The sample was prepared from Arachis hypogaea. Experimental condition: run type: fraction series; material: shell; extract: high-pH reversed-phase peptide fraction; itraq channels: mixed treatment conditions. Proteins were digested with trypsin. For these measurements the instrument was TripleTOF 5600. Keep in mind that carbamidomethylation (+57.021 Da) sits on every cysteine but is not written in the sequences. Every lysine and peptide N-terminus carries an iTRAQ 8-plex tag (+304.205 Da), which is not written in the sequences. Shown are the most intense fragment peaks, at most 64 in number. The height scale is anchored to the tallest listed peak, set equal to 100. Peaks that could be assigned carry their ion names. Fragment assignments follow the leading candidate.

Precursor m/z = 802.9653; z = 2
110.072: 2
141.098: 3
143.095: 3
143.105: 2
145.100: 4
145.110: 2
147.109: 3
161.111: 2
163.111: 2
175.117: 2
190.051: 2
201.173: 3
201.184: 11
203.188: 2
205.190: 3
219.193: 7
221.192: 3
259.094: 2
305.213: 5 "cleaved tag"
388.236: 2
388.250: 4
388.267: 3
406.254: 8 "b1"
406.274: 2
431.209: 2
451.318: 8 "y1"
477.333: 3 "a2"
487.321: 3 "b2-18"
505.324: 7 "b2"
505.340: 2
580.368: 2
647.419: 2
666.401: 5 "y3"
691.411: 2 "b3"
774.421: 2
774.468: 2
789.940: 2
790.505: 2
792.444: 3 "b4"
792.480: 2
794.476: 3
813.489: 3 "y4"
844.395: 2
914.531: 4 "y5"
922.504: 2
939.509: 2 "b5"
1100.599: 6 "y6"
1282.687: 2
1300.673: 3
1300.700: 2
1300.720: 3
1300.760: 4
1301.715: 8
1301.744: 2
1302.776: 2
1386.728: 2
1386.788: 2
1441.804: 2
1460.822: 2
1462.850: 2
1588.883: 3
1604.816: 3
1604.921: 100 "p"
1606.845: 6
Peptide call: TVWTFSQK (99%)
Modifications: only the fixed ones; Formula: C61[13C]14H117N17[15N]2O19; Monoisotopic mass: 1603.9184 Da; Precursor mass error: -1.4 ppm; Intensity explained: 53%; Bonds covered: 6 of 7; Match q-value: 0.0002; Precursor neutral mass: 1603.916 Da